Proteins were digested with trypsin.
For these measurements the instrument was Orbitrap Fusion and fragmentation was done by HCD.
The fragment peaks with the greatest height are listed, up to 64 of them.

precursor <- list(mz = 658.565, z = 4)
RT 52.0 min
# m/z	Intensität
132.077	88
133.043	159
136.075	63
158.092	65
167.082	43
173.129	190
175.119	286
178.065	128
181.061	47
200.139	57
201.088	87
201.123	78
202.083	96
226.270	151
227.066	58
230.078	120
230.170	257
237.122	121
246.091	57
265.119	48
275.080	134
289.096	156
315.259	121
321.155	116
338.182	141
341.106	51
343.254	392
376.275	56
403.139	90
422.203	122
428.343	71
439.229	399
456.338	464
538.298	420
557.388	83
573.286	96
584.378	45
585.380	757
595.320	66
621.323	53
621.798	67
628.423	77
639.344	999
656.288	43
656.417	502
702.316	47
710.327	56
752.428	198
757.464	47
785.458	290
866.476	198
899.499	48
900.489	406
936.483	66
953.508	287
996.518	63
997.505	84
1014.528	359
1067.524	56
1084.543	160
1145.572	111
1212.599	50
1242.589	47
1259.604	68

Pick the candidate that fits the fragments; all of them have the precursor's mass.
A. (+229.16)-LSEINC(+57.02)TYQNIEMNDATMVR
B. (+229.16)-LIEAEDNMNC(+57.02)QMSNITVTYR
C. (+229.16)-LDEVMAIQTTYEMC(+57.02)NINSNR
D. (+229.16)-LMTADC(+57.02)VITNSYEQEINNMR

Selected: B, (+229.16)-LIEAEDNMNC(+57.02)QMSNITVTYR. Count of matched b and y ions: 2 for A, 19 for B, 2 for C and 2 for D.

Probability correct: 99%
What each peak is:
133.043,imm. C(cam)
136.075,imm. Y
158.092,y1-NH3
173.129,int. TV-CO
175.119,y1
201.088,int. EA
201.123,int. TV
202.083,int. SN
230.078,int. DN
230.170,intact tag
237.122,int. TY-CO
246.091,int. NM
265.119,int. TY
275.080,int. NC(+57.02)
289.096,int. C(+57.02)Q
315.259,a1
321.155,y2-NH3
338.182,y2
343.254,b1
403.139,int. NC(+57.02)Q
422.203,y3-NH3
428.343,a2
439.229,y3
456.338,b2
538.298,y4
557.388,a3
585.380,b3
628.423,a4
639.344,y5
656.417,b4
752.428,y6
757.464,a5
785.458,b5
866.476,y7
900.489,b6
936.483,y8-NH3
953.508,y8
996.518,b7-H2O
997.505,b7-NH3
1014.528,b7
1067.524,y9-NH3
1084.543,y9
1145.572,b8
1212.599,y10
1242.589,b9-NH3
1259.604,b9